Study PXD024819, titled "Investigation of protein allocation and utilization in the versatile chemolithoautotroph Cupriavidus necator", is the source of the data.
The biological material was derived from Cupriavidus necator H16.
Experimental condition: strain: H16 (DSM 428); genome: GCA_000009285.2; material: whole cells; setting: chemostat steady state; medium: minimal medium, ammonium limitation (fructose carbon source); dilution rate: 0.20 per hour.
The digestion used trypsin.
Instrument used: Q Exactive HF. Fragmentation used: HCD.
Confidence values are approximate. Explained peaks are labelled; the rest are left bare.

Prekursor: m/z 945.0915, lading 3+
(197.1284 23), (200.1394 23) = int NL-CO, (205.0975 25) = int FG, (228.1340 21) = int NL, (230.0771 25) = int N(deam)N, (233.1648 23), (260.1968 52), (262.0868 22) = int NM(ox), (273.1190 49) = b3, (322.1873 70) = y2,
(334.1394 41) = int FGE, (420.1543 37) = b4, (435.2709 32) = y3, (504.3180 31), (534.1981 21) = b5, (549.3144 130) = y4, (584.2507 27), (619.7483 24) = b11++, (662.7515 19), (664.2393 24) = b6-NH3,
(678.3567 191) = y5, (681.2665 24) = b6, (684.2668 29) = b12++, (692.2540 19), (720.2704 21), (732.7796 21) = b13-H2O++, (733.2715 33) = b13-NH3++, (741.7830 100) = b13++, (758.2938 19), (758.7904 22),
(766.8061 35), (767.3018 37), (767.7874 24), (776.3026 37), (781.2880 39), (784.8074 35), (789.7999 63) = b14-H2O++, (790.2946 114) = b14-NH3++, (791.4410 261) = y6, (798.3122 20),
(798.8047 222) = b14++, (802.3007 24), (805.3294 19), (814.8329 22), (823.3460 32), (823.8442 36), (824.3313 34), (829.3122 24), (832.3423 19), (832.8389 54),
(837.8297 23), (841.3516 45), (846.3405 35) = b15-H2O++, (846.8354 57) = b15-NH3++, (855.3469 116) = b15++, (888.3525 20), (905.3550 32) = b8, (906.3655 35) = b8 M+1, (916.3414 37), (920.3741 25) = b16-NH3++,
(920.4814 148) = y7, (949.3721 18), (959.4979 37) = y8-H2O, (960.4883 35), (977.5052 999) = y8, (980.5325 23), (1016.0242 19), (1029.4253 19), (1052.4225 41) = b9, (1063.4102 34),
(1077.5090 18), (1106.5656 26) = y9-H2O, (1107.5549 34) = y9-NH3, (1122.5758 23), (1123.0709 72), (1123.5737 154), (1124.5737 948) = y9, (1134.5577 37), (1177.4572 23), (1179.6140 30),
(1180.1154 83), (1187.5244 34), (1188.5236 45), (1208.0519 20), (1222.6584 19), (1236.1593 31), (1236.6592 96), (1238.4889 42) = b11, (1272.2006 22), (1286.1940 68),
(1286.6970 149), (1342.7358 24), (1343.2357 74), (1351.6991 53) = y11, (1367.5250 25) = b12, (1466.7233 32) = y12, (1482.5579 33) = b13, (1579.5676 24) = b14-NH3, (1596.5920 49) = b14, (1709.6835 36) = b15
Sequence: TGNM(ox)NFSHFGEEN(deam)NLFGELENLFR
How sure: 0.99
Explained intensity: 68%; Protein: Phosphoribulokinase, chromosomal (cfxP, P19923); Residues: 62-85; Observed mass: 2832.253 Da; Order not fixed by the main ion series: T1-N3, S7-H8, G10-E11, F23-R24